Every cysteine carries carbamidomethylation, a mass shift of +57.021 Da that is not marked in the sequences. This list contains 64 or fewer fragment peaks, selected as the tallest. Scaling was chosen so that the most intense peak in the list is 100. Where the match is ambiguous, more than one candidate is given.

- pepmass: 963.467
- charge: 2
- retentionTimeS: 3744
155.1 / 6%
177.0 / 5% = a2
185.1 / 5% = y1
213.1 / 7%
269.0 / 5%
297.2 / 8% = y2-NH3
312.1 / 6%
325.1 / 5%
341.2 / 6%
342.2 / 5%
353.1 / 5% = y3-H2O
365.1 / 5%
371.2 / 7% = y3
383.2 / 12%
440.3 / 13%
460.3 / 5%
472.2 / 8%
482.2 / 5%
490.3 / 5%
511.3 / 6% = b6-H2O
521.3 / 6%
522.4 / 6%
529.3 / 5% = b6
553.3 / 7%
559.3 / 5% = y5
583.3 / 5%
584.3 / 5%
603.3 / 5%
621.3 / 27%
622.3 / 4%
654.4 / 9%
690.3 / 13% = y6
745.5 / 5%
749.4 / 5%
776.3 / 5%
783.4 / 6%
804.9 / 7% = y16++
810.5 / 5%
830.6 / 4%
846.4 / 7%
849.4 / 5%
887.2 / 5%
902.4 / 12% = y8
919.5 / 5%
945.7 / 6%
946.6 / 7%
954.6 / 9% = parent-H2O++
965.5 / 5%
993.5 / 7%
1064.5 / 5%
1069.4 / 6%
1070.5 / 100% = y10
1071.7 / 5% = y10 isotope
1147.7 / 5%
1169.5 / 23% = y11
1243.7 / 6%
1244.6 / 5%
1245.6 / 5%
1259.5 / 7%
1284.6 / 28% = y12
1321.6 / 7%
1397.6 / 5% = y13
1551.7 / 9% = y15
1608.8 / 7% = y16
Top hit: GFIGPGIDVPAPDMSTGER[Label:13C(6)15N(4)] (0.99)
Mods: a heavy SILAC label on R19; Chemical formula: C77[13C]6H130N18[15N]4O28S; Theoretical neutral mass: 1924.9228 Da; Share of listed intensity explained: 48%; Cleavages seen: 11 of 18; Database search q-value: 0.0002; From protein: Glutamate dehydrogenase 1, mitochondrial (GLUD1, P00367); Position in protein: 213-231; Observed mass: 1924.919 Da

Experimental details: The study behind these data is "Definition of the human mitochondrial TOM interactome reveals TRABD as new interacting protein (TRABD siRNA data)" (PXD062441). The specimen is from Homo sapiens. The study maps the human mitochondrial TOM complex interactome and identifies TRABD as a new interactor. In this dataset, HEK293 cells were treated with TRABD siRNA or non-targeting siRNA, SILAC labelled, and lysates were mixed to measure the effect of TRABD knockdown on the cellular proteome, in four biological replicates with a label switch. The sample: strain: HEK293 Flp-In T-REx; material: whole cell lysate; medium: SILAC DMEM high glucose with 10% dialyzed FBS; time: 72 h after siRNA transfection; silac mix: TRABD siRNA versus non-targeting siRNA. Digestion protease: trypsin. Instrument: Orbitrap Ascend; fragmentation: HCD. Fragment m/z values are accurate only to about 0.5.